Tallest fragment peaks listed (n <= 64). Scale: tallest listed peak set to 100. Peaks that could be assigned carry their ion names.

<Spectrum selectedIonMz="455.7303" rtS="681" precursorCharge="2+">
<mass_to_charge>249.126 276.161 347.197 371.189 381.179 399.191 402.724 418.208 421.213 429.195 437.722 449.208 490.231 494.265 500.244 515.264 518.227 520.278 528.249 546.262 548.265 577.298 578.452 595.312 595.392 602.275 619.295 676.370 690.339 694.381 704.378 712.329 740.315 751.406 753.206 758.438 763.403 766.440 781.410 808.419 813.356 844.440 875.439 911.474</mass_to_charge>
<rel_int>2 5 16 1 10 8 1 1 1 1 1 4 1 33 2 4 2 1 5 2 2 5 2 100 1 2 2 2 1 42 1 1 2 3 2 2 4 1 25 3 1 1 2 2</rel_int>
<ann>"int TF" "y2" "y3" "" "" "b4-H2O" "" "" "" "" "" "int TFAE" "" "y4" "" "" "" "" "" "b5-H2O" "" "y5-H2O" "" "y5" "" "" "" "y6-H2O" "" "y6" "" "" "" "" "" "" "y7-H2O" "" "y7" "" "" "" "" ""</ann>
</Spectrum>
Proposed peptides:
#1 ESVTFAEK: 0.99
Mods: none
Calculated monoisotopic mass: 909.4444 Da
Mass error: +1.8 ppm
Explained intensity: 79%
Backbone bonds with an ion: 6 of 7
Measured neutral mass: 909.446 Da
Residues whose order the peaks leave open: E7-K8

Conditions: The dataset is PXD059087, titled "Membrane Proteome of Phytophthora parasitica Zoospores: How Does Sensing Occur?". The biological material was derived from Phytophthora nicotianae. Experimental condition: material: zoospore flagella membrane fraction; time: zoospore stage; medium: V8 liquid medium, then 2% water agar for 7 days, zoospores released in water; extract: membrane-enriched (Mem-PER), SDS-PAGE gel band in-gel tryptic digest. Proteolysis was carried out with trypsin. Measurements were performed with timsTOF Pro as the instrument.